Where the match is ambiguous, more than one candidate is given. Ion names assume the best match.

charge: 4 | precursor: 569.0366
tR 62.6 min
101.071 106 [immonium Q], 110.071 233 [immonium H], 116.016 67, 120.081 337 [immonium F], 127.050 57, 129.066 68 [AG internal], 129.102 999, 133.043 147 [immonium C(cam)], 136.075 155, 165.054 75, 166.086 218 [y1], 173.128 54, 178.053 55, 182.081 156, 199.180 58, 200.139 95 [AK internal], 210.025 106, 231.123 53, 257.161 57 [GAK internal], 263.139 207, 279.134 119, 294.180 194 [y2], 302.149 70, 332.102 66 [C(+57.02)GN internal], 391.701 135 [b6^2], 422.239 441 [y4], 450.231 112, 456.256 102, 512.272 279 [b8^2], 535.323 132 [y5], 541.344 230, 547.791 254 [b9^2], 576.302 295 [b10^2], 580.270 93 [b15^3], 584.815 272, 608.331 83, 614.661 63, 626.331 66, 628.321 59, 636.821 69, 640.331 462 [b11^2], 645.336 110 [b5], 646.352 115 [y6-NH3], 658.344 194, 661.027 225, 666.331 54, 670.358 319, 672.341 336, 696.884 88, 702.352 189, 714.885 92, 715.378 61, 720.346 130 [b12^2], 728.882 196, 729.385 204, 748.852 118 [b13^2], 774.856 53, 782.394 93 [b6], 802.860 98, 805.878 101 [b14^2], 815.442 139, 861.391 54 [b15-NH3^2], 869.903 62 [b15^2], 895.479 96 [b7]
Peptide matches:
- M(+15.99)REIVHIQAGQC(+57.02)GNQIGAKF (confidence 0.50)
- M(+15.99)REIVHLQAGQC(+57.02)GNQIGAKF (confidence 0.50)
Mass alone cannot separate the I and L versions.

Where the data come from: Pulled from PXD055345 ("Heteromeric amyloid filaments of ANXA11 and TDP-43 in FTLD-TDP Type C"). The biological source of the sample is Homo sapiens. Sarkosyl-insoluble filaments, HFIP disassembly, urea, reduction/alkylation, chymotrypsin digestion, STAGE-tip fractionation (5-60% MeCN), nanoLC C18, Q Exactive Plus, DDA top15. Proteolysis: chymotrypsin. Run on Q Exactive Plus, fragmented with HCD.